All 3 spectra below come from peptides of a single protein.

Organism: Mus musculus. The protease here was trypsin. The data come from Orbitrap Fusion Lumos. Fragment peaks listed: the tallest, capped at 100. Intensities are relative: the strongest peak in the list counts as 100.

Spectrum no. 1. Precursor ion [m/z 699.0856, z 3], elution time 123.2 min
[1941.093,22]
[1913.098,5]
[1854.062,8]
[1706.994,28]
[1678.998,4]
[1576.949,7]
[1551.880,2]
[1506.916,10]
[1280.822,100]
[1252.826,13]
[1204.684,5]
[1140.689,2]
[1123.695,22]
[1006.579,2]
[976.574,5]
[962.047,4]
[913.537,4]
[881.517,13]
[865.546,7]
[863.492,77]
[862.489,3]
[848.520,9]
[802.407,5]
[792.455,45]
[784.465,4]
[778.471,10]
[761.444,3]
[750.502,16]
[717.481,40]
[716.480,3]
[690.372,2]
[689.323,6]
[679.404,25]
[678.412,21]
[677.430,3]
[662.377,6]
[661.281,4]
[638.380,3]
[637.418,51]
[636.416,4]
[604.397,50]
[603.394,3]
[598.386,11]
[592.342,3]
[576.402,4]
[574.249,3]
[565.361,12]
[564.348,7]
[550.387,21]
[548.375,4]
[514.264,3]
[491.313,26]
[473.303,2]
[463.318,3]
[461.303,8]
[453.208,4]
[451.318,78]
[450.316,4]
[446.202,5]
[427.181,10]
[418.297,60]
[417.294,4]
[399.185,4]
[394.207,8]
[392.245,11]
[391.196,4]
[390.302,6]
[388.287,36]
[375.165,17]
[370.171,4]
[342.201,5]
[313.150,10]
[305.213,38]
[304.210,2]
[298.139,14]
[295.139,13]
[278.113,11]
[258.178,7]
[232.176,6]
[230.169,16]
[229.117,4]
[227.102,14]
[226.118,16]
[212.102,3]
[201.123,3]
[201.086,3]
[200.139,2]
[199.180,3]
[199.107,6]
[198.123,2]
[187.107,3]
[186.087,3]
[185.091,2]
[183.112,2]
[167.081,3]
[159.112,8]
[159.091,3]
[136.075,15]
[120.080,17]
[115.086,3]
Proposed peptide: [TMTpro]-IPYNAILDLVNNK[TMTpro]
ID confidence: 99%
Assignments:
* 136.075 = immonium Y
* 305.213 = tag ion
* 342.201 = internal-ILD
* 375.165 = internal-PYN
* 390.302 = a1+
* 418.297 = b1+
* 446.202 = internal-PYNA
* 451.318 = y1+
* 565.361 = y2+
* 662.377 = y3-NH3+
* 678.412 = b3+
* 679.404 = y3+
* 761.444 = y4-NH3+
* 778.471 = y4+
* 792.455 = b4+
* 863.492 = b5+
* 976.574 = b6+
* 1006.579 = y6+
* 1204.684 = b8+

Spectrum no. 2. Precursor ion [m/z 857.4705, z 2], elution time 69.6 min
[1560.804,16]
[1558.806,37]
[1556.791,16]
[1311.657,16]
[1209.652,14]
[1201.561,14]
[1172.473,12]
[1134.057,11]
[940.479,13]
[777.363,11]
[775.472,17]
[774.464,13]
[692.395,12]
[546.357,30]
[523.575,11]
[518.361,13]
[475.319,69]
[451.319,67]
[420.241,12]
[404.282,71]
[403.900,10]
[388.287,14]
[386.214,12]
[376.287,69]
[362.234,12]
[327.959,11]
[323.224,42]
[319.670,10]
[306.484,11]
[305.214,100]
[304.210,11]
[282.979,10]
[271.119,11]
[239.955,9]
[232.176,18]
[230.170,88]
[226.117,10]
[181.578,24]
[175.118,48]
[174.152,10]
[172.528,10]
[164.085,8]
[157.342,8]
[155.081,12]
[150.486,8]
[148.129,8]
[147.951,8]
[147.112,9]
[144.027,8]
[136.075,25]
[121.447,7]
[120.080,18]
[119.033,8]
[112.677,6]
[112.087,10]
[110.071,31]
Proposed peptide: [TMTpro]-VAALDC[Carbamidomethyl]AEEK[TMTpro]
ID confidence: 95%
Assignments:
* 305.214 = tag ion
* 376.287 = a1+
* 404.282 = b1+
* 451.319 = y1+
* 475.319 = b2+
* 518.361 = a3+
* 546.357 = b3+
* 774.464 = b5+
* 940.479 = y5+

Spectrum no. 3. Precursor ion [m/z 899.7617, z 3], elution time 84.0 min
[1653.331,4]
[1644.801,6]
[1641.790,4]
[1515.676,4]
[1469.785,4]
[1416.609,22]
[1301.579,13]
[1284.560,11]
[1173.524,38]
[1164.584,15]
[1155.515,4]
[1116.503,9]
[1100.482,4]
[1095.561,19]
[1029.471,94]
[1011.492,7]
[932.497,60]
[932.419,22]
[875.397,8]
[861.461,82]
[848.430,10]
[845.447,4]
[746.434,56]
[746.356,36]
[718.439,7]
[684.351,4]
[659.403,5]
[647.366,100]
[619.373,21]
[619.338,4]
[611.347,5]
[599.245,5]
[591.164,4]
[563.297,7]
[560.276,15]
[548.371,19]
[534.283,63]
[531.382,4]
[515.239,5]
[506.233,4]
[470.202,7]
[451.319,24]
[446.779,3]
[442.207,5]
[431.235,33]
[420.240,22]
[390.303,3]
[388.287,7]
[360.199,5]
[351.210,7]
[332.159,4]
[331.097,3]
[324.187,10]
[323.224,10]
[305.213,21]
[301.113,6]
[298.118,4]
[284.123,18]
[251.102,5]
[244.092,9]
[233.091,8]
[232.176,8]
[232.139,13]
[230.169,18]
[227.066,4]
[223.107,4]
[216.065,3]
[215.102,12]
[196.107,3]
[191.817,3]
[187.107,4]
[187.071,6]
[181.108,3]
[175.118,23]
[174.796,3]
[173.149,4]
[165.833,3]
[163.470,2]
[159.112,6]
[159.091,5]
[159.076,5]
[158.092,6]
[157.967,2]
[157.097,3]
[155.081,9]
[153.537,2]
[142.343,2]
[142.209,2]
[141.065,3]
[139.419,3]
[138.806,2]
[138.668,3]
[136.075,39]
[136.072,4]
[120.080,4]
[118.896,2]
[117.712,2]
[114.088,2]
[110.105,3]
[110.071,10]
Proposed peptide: [TMTpro]-DNLVDAYSVDQGSPGEWEAQGR
ID confidence: 99%
Assignments:
* 136.075 = immonium Y
* 155.081 = internal-PG
* 158.092 = y1-NH3+
* 159.076 = internal-DA-CO
* 159.091 = immonium W
* 159.112 = internal-SV-CO
* 175.118 = y1+
* 187.071 = internal-DA
* 187.107 = internal-SV
* 215.102 = internal-VD
* 223.107 = internal-YS-CO
* 232.139 = y2+
* 233.091 = internal-YS-H2O
* 244.092 = internal-DQ
* 251.102 = internal-YS
* 284.123 = internal-PGE
* 301.113 = internal-DQG
* 305.213 = tag ion
* 360.199 = y3+
* 420.240 = b1+
* 431.235 = y4+
* 470.202 = internal-PGEW
* 506.233 = y9-H2O++
* 515.239 = y9++
* 534.283 = b2+
* 560.276 = y5+
* 599.245 = internal-PGEWE
* 619.373 = a3+
* 647.366 = b3+
* 718.439 = a4+
* 746.356 = y6+
* 746.434 = b4+
* 861.461 = b5+
* 875.397 = y7+
* 932.419 = y8+
* 932.497 = b6+
* 1029.471 = y9+
* 1095.561 = b7+
* 1116.503 = y10+
* 1155.515 = y11-H2O+
* 1164.584 = b8-H2O+
* 1173.524 = y11+
* 1284.560 = y12-NH3+
* 1301.579 = y12+
* 1416.609 = y13+
* 1515.676 = y14+

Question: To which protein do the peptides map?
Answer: Sulfhydryl oxidase 2 (Qsox2, Q3TMX7).

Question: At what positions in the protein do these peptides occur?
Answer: VAALDCAEEK (111-120), IPYNAILDLVNNK (383-395), DNLVDAYSVDQGSPGEWEAQGR (559-580).

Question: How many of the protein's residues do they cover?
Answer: Covered: 45 of 692 residues = 7%.